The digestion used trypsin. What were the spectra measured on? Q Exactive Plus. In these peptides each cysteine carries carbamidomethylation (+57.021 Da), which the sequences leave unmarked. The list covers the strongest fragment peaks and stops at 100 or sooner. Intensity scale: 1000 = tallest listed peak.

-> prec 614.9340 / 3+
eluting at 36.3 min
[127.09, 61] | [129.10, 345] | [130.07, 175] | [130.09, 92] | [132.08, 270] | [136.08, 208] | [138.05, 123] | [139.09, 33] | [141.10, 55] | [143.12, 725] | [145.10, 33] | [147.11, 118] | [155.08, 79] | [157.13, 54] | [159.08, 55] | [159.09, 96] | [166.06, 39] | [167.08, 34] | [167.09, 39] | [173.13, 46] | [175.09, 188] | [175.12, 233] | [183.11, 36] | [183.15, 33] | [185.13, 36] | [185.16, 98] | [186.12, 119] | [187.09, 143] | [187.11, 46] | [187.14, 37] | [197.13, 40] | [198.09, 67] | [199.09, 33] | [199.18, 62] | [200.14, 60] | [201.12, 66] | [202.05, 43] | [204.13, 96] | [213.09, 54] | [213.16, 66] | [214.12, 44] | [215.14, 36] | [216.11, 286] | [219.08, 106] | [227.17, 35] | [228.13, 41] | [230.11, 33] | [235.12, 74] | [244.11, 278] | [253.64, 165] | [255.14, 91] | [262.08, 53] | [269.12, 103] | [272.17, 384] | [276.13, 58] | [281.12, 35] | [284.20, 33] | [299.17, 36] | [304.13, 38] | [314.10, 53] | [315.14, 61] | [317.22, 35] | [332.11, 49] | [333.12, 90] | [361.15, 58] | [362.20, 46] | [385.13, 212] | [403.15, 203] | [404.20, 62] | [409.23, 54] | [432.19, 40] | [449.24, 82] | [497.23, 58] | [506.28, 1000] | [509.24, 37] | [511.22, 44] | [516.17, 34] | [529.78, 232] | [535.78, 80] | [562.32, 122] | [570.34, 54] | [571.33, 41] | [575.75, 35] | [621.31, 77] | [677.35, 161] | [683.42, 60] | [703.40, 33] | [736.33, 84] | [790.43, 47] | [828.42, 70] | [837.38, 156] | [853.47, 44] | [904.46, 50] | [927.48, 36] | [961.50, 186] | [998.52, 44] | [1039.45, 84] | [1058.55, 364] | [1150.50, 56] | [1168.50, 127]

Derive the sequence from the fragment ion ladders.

The neutral mass calculated from the precursor m/z 614.9340 and charge 3+ is 1841.780 Da.

y ions in order from the C-terminus, measured from water plus a proton (19.018):
y1 175.12: +156.10 = R
y2 272.17: +97.05 = P
y3 409.23: +137.06 = H
y4 506.28: +97.05 = P
y5 621.31: +115.03 = D
y6 736.33: +115.02 = D
y7 837.38: +101.05 = T
y 1039.45: +202.07 = maybe A + M, or D + S; order not shown
y 1168.50: +129.05 = E
End of the y ladder to MH+: 674.29 = an unresolved gap

b series, N-terminal end first, starting from the mass of a proton (1.007):
b2 244.11: +243.10 = maybe D + K, or D + Q, or E + N, or G + W; order not shown
b3 315.14: +71.03 = A

From b 315.14, y 1168.50 and the neutral mass: 360.15 = an unresolved gap

So far the sequence reads <gap 243.10>A<gap 360.15>E<gap 202.07>TDDPHPR, with masses in place of the unread parts.

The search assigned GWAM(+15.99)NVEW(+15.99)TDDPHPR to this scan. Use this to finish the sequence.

Gap 243.10 -> GW (243.101)
Gap 360.15 -> M(+15.99)NV (360.147)
Gap 202.07 -> W(+15.99) (202.074)
The peptide's calculated mass is 1841.779 Da.

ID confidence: 90%
Fragment matches:
ion	m/z
immonium W	159.09
y1	175.12
a2	216.11
b2	244.11
y4^2	253.64
y2-NH3	255.14
y2	272.17
internal-TDD-H2O	314.10
b3	315.14
internal-TDD	332.11
internal-AM(+15.99)N	333.12
internal-M(+15.99)NV	361.15
y3	409.23
internal-AM(+15.99)NV	432.19
y4	506.28
y8-H2O^2	511.22
y9-H2O^2	575.75
y5	621.31
y6	736.33
y7	837.38
y8	1039.45
y9-H2O	1150.50
y9	1168.50